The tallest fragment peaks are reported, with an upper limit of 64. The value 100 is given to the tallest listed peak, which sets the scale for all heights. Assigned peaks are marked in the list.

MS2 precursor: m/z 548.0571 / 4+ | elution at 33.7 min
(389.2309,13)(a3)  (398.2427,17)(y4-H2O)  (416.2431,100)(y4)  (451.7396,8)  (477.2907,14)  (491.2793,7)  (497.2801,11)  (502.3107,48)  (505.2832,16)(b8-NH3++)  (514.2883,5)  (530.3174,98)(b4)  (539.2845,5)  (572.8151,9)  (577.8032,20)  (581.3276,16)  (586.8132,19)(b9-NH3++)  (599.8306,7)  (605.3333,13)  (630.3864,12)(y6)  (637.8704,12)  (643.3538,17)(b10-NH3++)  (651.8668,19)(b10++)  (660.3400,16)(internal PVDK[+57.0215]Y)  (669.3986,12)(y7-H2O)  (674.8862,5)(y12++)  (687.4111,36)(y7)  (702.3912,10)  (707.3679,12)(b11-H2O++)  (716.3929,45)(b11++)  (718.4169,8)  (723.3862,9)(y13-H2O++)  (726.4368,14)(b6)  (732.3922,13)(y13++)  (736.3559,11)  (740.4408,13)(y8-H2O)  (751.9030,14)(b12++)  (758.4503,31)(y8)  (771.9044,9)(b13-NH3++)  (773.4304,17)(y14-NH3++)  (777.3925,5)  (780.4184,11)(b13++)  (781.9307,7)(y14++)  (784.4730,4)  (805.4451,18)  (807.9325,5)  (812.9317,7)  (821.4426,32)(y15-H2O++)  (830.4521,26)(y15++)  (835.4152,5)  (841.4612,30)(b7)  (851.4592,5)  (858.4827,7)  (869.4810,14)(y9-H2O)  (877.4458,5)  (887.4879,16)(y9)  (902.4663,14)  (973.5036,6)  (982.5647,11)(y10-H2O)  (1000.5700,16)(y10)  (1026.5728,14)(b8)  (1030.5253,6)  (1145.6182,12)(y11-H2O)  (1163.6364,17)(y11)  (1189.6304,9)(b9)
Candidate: RPYIPVDK[+57.0215]YLEAGTLPTAK
Assignment confidence: 0.90
Alternative assignments: -
Formula: C101H161N25O29
Theoretical neutral mass: 2188.1892 Da
Intensity explained: 73%
Cleavages seen: 11 of 18
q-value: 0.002

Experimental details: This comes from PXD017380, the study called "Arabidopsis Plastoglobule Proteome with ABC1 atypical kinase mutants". The analysed material came from Arabidopsis thaliana. Experimental condition: strain: Col-0; time: 2.5 weeks growth; medium: soil, 16 hour photoperiod. Proteins were subjected to digestion with trypsin. The mass spectrometer used for acquisition was Q Exactive.